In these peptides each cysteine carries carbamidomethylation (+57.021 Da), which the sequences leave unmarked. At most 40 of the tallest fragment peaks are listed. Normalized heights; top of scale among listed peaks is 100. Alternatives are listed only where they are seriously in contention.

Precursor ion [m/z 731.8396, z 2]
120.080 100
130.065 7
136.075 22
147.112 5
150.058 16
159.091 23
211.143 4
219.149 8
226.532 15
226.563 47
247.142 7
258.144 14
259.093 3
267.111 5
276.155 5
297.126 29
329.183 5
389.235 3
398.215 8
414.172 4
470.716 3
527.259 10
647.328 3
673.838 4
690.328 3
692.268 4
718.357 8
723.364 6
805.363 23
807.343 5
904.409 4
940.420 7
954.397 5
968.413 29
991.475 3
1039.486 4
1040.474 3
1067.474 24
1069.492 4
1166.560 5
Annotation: 150.058 (y1 +M); 297.126 (y2 +F); 398.215 (b3 +LFH); 527.259 (b4 +E); 690.328 (b5 +Y); 805.363 (b6 +D); 968.413 (b7 +Y); 1067.474 (b8 +V); 1166.560 (b9 +V); 940.420 (a7); 1039.486 (a8); 219.149 (internal VF-CO); 247.142 (internal VF); 120.080 (imm. F); 136.075 (imm. Y)
Proposed peptide: LFHEYDYVVFM
How sure: confident, 99%
Modified residues: none; Elemental formula: C72H95N13O18S; Precursor mass error: +0.5 ppm; From protein: Intracellular sulfur oxidation protein (CBS1_01895, A0ABX5QQL2); Neutral mass: 1461.665 Da; Residues whose order the peaks leave open: L1-H3

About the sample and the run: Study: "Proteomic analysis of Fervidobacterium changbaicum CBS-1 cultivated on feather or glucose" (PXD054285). This sample is of Fervidobacterium changbaicum origin. Conditions of this sample: strain: CBS-1; genome: CP026721. Digestion: trypsin. MS/MS acquired on Orbitrap Exploris 480.